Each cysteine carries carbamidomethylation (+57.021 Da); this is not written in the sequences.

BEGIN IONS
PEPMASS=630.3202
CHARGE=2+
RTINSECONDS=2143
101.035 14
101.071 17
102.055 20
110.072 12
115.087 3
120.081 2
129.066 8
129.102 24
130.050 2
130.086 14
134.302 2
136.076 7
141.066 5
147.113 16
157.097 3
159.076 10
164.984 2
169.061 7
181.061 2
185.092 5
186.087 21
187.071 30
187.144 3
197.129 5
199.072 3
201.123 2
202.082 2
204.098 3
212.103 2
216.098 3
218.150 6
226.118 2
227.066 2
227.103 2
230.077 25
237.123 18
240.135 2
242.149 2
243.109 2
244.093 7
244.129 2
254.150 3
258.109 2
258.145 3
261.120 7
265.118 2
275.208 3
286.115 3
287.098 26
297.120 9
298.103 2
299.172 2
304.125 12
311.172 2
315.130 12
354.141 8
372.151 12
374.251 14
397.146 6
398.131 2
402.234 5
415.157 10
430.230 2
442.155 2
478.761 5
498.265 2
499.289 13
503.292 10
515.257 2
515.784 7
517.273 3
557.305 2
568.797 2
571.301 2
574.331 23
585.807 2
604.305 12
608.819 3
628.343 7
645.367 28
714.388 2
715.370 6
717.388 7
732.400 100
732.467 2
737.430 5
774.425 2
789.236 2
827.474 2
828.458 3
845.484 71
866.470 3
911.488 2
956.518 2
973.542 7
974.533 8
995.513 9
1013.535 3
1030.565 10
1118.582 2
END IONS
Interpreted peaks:
y1 +K	147.113
y2 +A	218.150
y3 +R	374.251
y4 +E	503.292
y5 +A	574.331
y6 +A	645.367
y7 +S	732.400
y8 +L	845.484
y9 +Q	973.542
y10 +G	1030.565
y10²⁺	515.784
b1 +(carb)-G	101.035
b2 +E	230.077
b3 +G	287.098
b4 +Q	415.157
y1-H2O	129.102
y1-NH3	130.086
y2-NH3	201.123
y5-NH3	557.305
y6-NH3	628.343
y7-H2O	714.388
y7-NH3	715.370
y8-H2O	827.474
y8-NH3	828.458
y9-NH3	956.518
y9-NH3²⁺	478.761
y10-NH3	1013.535
y11-H2O²⁺	571.301
b4-H2O	397.146
b4-NH3	398.131
a2	202.082
SA-H2O internal	141.066
SA internal	159.076
EG-H2O internal	169.061
GQ internal	186.087
EG internal	187.071
QL internal	242.149
EGQ-H2O internal	297.120
GQL internal	299.172
EGQ internal	315.130
imm. Q	101.071
imm. E	102.055
Sequences that fit:
- (carb)-GEGQLSAAERAK | 0.85
Mass error: -0.6 ppm | Bond coverage: 11 of 11 | Source protein: Elongation factor 2 (Eef2, P58252) | Position in protein: 240-251 | Species: Mus musculus | Observed mass: 1258.626 Da

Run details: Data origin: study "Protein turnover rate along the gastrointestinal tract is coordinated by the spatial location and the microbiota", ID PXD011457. The biological source of the sample is Mus musculus. The sample: fraction: SAX fraction pH 11. The peptides result from digestion with trypsin. Fragmented using HCD.